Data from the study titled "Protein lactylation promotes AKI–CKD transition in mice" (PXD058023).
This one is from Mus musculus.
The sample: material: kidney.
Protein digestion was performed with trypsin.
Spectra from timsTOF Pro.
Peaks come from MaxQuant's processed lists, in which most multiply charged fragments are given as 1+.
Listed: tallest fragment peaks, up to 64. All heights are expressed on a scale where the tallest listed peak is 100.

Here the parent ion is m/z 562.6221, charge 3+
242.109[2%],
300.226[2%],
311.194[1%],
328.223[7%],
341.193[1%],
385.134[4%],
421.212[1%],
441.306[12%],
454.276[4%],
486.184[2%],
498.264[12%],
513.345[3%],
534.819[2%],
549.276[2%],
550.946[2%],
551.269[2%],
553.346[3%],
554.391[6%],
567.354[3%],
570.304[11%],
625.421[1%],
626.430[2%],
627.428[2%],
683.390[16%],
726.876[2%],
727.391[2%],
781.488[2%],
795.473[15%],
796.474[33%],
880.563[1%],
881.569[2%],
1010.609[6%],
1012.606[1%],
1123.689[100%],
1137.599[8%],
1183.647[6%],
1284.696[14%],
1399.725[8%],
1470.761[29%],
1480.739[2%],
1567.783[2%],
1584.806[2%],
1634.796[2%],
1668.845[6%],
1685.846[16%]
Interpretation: TNADTDGMVK(hib)ILGHK
Confidence: 90%
Molecular formula: C71H120N20O25S; Precursor error: -0.6 ppm; Backbone bonds with an ion: 11 of 14; Protein: Dihydrolipoyl dehydrogenase, mitochondrial (Dld, O08749); Location: 431-445; Taxon: Mus musculus; Observed mass: 1684.844 Da; Residues the ladder does not order: G7-M8, G13-K15
Interpreted peaks: 341.193 (y3), 385.134 (b4-NH3), 441.306 (int K(hib)IL), 454.276 (y4), 486.184 (b5-NH3), 534.819 (y9^2), 567.354 (y5), 726.876 (y13-H2O^2), 781.488 (y6), 880.563 (y7), 1183.647 (y10), 1284.696 (y11), 1399.725 (y12), 1470.761 (y13), 1567.783 (y14-NH3), 1584.806 (y14), 1685.846 (parent)